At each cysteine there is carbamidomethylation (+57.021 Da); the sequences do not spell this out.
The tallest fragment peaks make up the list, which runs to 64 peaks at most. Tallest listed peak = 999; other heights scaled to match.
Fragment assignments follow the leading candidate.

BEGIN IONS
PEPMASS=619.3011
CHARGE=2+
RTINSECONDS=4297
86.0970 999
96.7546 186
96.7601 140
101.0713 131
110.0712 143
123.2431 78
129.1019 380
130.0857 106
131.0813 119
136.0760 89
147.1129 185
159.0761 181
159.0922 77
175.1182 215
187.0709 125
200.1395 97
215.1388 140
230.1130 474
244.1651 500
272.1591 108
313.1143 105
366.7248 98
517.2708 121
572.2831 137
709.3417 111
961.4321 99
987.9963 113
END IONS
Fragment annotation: {"175.1182": "y1", "572.2831": "y4", "709.3417": "y5", "159.0761": "b2", "272.1591": "b3", "131.0813": "a2", "244.1651": "a3", "86.0970": "immonium L/I", "101.0713": "immonium Q", "110.0712": "immonium H", "136.0760": "immonium Y"}
ID: SAIEQHSFYR (99%)
Precursor error: -0.9 ppm
Protein: FERM domain-containing protein (TRIADDRAFT_55017, B3RQK0)
Residues: 274-283
Measured neutral mass: 1236.588 Da
Order not shown by the fragments: S1-A2, E4-Q5, S7-Y9

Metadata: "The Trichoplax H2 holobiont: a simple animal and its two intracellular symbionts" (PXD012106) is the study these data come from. The sample under study is from Trichoplax sp. H2. Experimental condition: material: whole animals. Enzyme used for proteolysis: trypsin. MS2 spectra: HCD, acquired on Q Exactive.